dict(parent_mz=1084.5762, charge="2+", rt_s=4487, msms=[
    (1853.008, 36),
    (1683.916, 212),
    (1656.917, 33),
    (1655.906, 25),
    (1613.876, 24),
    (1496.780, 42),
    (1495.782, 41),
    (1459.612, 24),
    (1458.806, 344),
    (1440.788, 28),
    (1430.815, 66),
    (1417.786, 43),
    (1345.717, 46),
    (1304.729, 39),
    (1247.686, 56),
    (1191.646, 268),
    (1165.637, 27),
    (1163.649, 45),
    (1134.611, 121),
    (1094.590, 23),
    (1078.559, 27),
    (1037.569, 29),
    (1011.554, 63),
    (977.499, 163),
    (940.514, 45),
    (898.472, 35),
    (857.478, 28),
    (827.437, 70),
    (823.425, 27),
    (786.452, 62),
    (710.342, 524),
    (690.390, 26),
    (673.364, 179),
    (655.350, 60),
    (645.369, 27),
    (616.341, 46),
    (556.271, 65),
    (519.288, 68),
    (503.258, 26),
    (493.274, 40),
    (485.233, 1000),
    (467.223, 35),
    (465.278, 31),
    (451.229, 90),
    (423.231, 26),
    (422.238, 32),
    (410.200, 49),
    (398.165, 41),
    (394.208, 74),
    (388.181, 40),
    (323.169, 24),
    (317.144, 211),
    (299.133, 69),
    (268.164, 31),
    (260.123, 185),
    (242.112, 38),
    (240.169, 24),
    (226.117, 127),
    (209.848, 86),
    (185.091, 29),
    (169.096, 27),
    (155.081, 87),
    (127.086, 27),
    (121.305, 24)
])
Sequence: GPPGPPGLPGPPGLPGLPGAPAGPSG
Certainty: near certain
Mods: none
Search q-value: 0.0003
Protein: Collagen alpha-1(IX) chain-like (LOC116296641, A0A6P8I6A9)
Observed mass: 2167.138 Da
Specificity: one end was not made by the enzyme
Order not shown by the fragments: G1-P2, P3-P6, G7-L8, P9-G10, P11-G13, P15-G16, P18-G19, P24-G26
Labelled peaks:
| m/z | ion |
|---|---|
| 485.23 | y6 |
| 710.34 | y9 |
| 1458.81 | b17 |
| 1191.65 | b14 |
| 1683.92 | b20 |
| 317.14 | y4 |
| 260.12 | y3 |
| 673.36 | b8 |
| 977.50 | y12 |
| 226.12 | int. PGA |
| 451.23 | int. PGAPAG |
| 155.08 | b2 |
| 394.21 | int. PGAPA |
| 827.44 | b10 |
| 299.13 | y4-H2O |
| 519.29 | int. PGPPGL |
| 1430.82 | a17 |
| 556.27 | y7 |
| 655.35 | b8-H2O |
| 410.20 | int. PAGPS |
| 1345.72 | b16 |
| 1163.65 | a14 |
| 1496.78 | y18+i |
| 1495.78 | y18 |
| 493.27 | int. PGLPGA |
| 388.18 | y5 |
| 242.11 | y3-H2O |
| 467.22 | y6-H2O |
| 422.24 | int. PGLPG |
| 268.16 | int. PGL |
| 185.09 | int. PS |
| 1440.79 | b17-H2O |
| 169.10 | int. AP |
| 645.37 | a8 |
| 823.43 | y10 |
| 1078.56 | b13 |
| 127.09 | a2 |
| 503.26 | b6 |
| 323.17 | int. PGAP |

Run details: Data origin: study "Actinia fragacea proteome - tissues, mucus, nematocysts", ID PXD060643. Organism(s): Actinia fragacea. Experimental condition: extract: SDT buffer protein extract, trypsin digest. Protease used: trypsin. Instrument = Q Exactive HF; fragmentation = HCD.